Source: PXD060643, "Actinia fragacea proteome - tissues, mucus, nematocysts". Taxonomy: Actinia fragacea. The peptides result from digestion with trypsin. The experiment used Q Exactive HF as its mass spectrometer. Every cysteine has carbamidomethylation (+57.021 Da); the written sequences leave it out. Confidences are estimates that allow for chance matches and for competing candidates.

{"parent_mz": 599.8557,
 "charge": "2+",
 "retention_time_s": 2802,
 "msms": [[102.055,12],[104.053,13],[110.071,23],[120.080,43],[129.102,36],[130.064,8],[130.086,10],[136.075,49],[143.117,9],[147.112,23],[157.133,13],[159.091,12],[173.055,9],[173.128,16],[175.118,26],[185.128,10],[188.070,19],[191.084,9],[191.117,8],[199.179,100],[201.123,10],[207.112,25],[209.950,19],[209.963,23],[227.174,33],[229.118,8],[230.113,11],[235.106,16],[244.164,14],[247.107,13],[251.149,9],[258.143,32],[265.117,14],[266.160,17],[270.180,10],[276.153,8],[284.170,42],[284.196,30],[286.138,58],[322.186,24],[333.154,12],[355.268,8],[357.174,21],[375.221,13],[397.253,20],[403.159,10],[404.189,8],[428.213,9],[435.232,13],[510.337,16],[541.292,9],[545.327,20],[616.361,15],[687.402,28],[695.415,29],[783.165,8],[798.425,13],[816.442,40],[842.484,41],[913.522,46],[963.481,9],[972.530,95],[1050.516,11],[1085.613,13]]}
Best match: ILGVEAAGIVEK (very high, 99%)
Modifications: none
Calculated monoisotopic mass: 1197.6969 Da
Matched intensity: 39%
Bonds covered: 10 of 11
Protein match: Probable quinone oxidoreductase (LOC116297740, A0A6P8HZU0)
Neutral mass: 1197.697 Da
Residues whose order the peaks leave open: G8-I9
What each peak is:
immonium E	102.06
y1-H2O	129.10
y1-NH3	130.09
y1	147.11
a2	199.18
b2	227.17
y2-H2O	258.14
int(LGV)	270.18
y2	276.15
b3	284.20
y3	375.22
y5	545.33
y6	616.36
y7	687.40
y8-H2O	798.43
y8	816.44
y10	972.53
y11	1085.61
Further peaks fit a co-eluting peptide: DGLAFNAIIHK, charge 2, m/z 599.83; its peaks: b2 173.06, y2 284.17, b3 286.14, b4 357.17, y3 397.25, y4 510.34, y6 695.42, y7 842.48, y8 913.52